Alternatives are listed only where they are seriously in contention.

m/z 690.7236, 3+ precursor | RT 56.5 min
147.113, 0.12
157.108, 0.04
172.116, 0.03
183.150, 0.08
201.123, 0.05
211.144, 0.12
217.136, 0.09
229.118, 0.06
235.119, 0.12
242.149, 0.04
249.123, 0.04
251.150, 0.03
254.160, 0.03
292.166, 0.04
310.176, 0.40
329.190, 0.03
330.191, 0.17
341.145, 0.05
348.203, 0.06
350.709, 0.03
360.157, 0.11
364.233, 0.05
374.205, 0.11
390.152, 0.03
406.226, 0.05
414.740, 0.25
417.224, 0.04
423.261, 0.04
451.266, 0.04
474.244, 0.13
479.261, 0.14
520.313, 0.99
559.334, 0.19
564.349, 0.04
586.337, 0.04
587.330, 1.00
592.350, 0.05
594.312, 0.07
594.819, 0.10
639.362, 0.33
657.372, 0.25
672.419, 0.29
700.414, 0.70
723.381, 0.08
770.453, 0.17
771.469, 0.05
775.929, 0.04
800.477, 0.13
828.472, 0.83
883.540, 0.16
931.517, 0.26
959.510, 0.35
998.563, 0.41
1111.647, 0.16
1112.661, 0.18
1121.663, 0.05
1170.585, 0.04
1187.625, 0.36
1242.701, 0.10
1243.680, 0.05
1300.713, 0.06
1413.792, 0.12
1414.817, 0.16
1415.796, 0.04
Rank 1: RPYGLIQMLDLLHPIYK (99%)
Modifications: none
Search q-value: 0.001
Fragment ions:
147.113, 0.12 (y1)
157.108, 0.04 (?)
172.116, 0.03 (?)
183.150, 0.08 (int PI-28)
201.123, 0.05 (int LD-28)
211.144, 0.12 (int PI)
217.136, 0.09 (?)
229.118, 0.06 (int LD)
235.119, 0.12 (int HP)
242.149, 0.04 (int IQ)
249.123, 0.04 (?)
251.150, 0.03 (int LH)
254.160, 0.03 (b2)
292.166, 0.04 (y2-18)
310.176, 0.40 (y2)
329.190, 0.03 (y5(2+))
330.191, 0.17 (?)
341.145, 0.05 (?)
348.203, 0.06 (int LHP)
350.709, 0.03 (b6(2+))
360.157, 0.11 (int MLD)
364.233, 0.05 (int LLH)
374.205, 0.11 (int PIY)
390.152, 0.03 (?)
406.226, 0.05 (?)
414.740, 0.25 (b7(2+))
417.224, 0.04 (b3)
423.261, 0.04 (y3)
451.266, 0.04 (?)
474.244, 0.13 (b4)
479.261, 0.14 (int DLLH)
520.313, 0.99 (y4)
559.334, 0.19 (a5)
564.349, 0.04 (?)
586.337, 0.04 (?)
587.330, 1.00 (b5)
592.350, 0.05 (?)
594.312, 0.07 (b10(2+))
594.819, 0.10 (b10(2+) iso1)
639.362, 0.33 (?)
657.372, 0.25 (y5)
672.419, 0.29 (a6)
700.414, 0.70 (b6)
723.381, 0.08 (?)
770.453, 0.17 (y6)
771.469, 0.05 (?)
775.929, 0.04 (b13(2+))
800.477, 0.13 (a7)
828.472, 0.83 (b7)
883.540, 0.16 (y7)
931.517, 0.26 (a8)
959.510, 0.35 (b8)
998.563, 0.41 (y8)
1111.647, 0.16 (y9)
1112.661, 0.18 (?)
1121.663, 0.05 (?)
1170.585, 0.04 (?)
1187.625, 0.36 (b10)
1242.701, 0.10 (y10)
1243.680, 0.05 (?)
1300.713, 0.06 (b11)
1413.792, 0.12 (b12)
1414.817, 0.16 (?)
1415.796, 0.04 (?)

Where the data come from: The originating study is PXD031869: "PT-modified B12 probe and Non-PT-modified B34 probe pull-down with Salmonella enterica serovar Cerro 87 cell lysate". The biological source of the sample is Salmonella enterica subsp. enterica serovar Cerro. Sample conditions: strain: Cerro 87; material: cell lysate pull-down; medium: LB; treatment: PT-modified DNA probe B12 pull-down. enzyme=trypsin. Spectra from Q Exactive.